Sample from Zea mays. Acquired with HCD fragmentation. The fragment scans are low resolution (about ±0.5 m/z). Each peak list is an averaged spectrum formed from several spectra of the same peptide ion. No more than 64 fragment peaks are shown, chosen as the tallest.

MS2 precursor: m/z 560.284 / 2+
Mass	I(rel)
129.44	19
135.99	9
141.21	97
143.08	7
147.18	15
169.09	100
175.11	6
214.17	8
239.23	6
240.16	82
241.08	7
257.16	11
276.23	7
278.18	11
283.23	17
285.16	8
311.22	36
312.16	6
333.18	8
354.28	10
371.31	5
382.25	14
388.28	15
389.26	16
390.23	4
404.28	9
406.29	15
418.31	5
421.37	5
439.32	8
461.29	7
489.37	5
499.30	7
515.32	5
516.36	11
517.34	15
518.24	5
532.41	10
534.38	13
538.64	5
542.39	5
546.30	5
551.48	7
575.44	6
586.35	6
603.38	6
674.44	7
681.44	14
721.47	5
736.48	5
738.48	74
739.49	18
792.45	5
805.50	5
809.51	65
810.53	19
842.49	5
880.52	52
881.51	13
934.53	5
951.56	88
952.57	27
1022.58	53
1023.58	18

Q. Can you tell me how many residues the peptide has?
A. Peptide length = 11 residues.

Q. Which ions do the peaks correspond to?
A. y1 (147.18); y2 (278.18); y3 (406.29); y4 (534.38); y5 (681.44); y6 (738.48); y7 (809.51); y8 (880.52); y9 (951.56); y10 (1022.58); b2 (169.09); b3 (240.16); b4 (311.22); b5 (382.25); b6 (439.32); b7 (586.35); b9 (842.49); y3-H2O (388.28); y3-NH3 (389.26); y4-H2O (516.36); y4-NH3 (517.34); y6-NH3 (721.47); y7-NH3 (792.45); y9-NH3 (934.53); b6-H2O (421.37); a2 (141.21); a4 (283.23); a5 (354.28); parent-H2O^2 (551.48); y3-NH3 M+1 (390.23); y4-NH3 M+1 (518.24); y6 M+1 (739.49); y7 M+1 (810.53); y8 M+1 (881.51); y9 M+1 (952.57); y10 M+1 (1023.58)

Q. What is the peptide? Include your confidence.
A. PAAAAGFQQMK
Match confidence: confident, 99%